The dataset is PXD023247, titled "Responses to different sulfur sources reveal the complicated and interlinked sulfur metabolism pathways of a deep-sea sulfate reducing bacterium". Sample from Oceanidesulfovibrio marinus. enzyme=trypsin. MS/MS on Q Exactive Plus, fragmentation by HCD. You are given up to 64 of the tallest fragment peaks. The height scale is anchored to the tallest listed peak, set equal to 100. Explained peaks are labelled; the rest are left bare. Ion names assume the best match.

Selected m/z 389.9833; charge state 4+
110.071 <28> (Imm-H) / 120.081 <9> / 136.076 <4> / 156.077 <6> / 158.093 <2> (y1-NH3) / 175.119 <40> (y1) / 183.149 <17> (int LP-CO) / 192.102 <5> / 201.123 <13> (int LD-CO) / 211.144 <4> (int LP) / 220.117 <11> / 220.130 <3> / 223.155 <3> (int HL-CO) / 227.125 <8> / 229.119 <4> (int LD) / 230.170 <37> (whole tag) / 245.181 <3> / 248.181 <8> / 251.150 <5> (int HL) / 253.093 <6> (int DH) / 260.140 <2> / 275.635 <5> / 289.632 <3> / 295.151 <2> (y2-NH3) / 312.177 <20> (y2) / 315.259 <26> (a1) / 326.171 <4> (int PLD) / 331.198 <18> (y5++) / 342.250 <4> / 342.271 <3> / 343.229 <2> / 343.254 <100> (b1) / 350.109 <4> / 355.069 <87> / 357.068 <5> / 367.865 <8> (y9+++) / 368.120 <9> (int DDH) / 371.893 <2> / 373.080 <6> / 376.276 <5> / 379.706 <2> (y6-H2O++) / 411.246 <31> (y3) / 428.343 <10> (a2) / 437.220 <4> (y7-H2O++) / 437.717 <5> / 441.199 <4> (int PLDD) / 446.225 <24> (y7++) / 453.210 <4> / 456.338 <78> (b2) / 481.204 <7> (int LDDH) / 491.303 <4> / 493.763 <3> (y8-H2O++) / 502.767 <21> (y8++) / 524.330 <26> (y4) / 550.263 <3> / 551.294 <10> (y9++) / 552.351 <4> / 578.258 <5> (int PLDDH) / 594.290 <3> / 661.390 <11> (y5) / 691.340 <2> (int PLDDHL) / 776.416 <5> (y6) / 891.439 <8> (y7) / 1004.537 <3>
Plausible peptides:
#1 [TMT6plex]-LLPLDDHLVHR (prob. 99%)
Modified residues: a TMT 6/10/11-plex tag on the N-terminus
Molecular formula: C68[13C]4H118N19[15N]O18
Monoisotopic mass: 1555.9038 Da
Bonds covered: 10 of 10
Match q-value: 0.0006
Precursor neutral mass: 1555.904 Da
Cleavage: one end was not made by the enzyme
Residues the ladder does not order: none